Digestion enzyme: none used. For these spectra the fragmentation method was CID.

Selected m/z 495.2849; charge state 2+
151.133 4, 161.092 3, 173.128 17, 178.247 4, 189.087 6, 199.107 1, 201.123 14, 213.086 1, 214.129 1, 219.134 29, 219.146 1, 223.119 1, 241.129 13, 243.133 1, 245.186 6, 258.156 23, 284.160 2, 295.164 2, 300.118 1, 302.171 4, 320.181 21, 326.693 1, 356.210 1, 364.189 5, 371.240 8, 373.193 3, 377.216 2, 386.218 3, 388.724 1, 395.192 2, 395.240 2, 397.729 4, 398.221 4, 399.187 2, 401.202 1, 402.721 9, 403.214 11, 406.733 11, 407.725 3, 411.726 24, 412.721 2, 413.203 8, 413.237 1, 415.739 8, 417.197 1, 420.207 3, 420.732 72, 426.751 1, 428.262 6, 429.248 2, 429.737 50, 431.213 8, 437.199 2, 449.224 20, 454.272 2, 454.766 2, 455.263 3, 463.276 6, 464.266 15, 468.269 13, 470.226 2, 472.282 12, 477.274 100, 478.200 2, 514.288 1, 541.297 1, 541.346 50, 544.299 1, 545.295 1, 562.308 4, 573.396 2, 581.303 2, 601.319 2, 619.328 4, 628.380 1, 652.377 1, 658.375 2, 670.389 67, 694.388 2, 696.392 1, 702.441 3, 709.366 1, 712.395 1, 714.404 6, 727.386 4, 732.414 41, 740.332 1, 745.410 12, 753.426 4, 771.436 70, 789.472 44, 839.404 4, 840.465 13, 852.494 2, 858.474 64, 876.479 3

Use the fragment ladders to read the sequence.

With a charge of 2+, the precursor at m/z 495.2849 amounts to 988.555 Da as a neutral molecule.

The y series goes from the C-terminus, and its starting value is water plus a proton (19.018):
y2 219.134: +200.116 = perhaps L/I + S, or T + V (order unknown)
y3 320.181: +101.047 = T
y4 449.224: +129.043 = E
y5 562.308: +113.084 = L/I
y6 619.328: +57.020 = G
y7 732.414: +113.086 = L/I
End of the y ladder to MH+: 257.15 = perhaps E + K, or R + T (order unknown)

From a start of one proton (1.007), the b ions read from the N-terminal end:
b2 258.156: +257.149 = perhaps E + K, or R + T (order unknown)
b3 371.240: +113.084 = L/I
b4 428.262: +57.022 = G
b5 541.346: +113.084 = L/I
b6 670.389: +129.043 = E
b7 771.436: +101.047 = T
b8 858.474: +87.038 = S
From the last b ion to the whole peptide (MH+, less water): 113.08 = L/I

Partial sequence: <257.149>LGLETSL. Any L could be I.

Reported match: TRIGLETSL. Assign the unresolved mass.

TR accounts for the 257.149 gap (calc. 257.149).
The peptide's calculated mass is 988.555 Da.

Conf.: 99%
Assignments: 161.092 -> int(TS-CO), 189.087 -> int(TS), 201.123 -> y2-H2O, 219.134 -> y2, 241.129 -> b2-NH3, 243.133 -> int(LE), 258.156 -> b2, 302.171 -> y3-H2O, 320.181 -> y3, 326.693 -> b6-H2O++, 371.240 -> b3, 377.216 -> b7-H2O++, 386.218 -> b7++, 401.202 -> int(GLET), 413.237 -> int(IGLE), 420.732 -> b8-H2O++, 428.262 -> b4, 429.737 -> b8++, 431.213 -> y4-H2O, 449.224 -> y4, 541.346 -> b5, 544.299 -> y5-H2O, 562.308 -> y5, 601.319 -> y6-H2O, 619.328 -> y6, 652.377 -> b6-H2O, 670.389 -> b6, 714.404 -> y7-H2O, 732.414 -> y7, 753.426 -> b7-H2O, 771.436 -> b7, 840.465 -> b8-H2O, 858.474 -> b8
Probable second peptide in the scan: SLSEKTVLL/2 at m/z 495.30, with 245.186 -> y2, 417.197 -> b4, 545.295 -> b5, 573.396 -> y5, 702.441 -> y6, 745.410 -> b7, 789.472 -> y7